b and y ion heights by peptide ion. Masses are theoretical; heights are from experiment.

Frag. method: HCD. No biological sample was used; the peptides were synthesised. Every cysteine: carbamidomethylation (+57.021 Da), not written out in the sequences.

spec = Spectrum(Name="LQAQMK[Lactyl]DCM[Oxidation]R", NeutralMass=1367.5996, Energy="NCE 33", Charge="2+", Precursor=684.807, mz=[175.119, 242.150, 313.187, 322.154, 441.246, 444.218, 572.286, 887.429], h=[0.16, 1.00, 0.28, 0.03, 0.06, 0.01, 0.02, 0.02], ann=["y1", "b2", "b3", "y2", "b4", "b7++", "b5", "b7"])

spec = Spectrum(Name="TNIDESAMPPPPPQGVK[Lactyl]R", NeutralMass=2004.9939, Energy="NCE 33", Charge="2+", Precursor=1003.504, mz=[175.119, 216.098, 329.182, 444.209, 524.301, 531.325, 572.827, 731.321, 756.436, 853.489, 862.361, 950.542, 1047.595, 1144.647, 1275.688, 1346.725, 1433.757], h=[0.02, 0.05, 0.02, 0.02, 0.06, 0.02, 0.04, 0.04, 0.02, 0.05, 0.01, 0.11, 0.16, 1.00, 0.09, 0.04, 0.03], ann=["y1", "b2", "b3", "b4", "y9++", "y4", "y10++", "b7", "y6", "y7", "b8", "y8", "y9", "y10", "y11", "y12", "y13"])

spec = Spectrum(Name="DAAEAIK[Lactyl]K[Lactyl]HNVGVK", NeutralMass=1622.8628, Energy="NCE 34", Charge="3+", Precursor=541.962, mz=[147.113, 187.071, 246.181, 258.108, 303.203, 387.151, 402.271, 527.306, 583.848, 619.367, 653.373, 683.888, 719.407, 853.489, 1053.605, 1166.689, 1237.726], h=[0.87, 1.00, 0.07, 0.21, 0.21, 0.07, 0.08, 0.39, 0.41, 0.56, 0.52, 0.32, 0.42, 0.47, 0.46, 0.07, 0.08], ann=["y1", "b2", "y2", "b3", "y3", "b4", "y4", "y8++", "y9++", "y10++", "y6", "y11++", "y12++", "y7", "y8", "y9", "y10"])

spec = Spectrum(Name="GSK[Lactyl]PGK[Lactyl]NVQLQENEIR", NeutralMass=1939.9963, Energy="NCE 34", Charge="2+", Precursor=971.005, mz=[145.061, 175.119, 288.203, 345.177, 417.246, 442.230, 499.251, 531.289, 660.331, 699.367, 721.884, 750.394, 788.390, 798.921, 813.410, 898.979, 901.474, 912.479, 1029.532, 1040.537, 1128.601, 1153.621, 1242.644, 1442.760, 1499.781, 1596.834], h=[0.01, 0.18, 0.18, 0.13, 0.05, 0.01, 0.01, 0.18, 0.19, 0.03, 0.02, 0.01, 0.36, 0.71, 0.01, 0.10, 0.40, 0.03, 0.65, 0.03, 0.36, 0.01, 0.62, 0.10, 0.21, 1.00], ann=["b2", "y1", "y2", "b3", "y3", "b4", "b5", "y4", "y5", "b6", "y11++", "y12++", "y6", "y13++", "b7", "y14++", "y7", "b8", "y8", "b9", "y9", "b10", "y10", "y11", "y12", "y13"])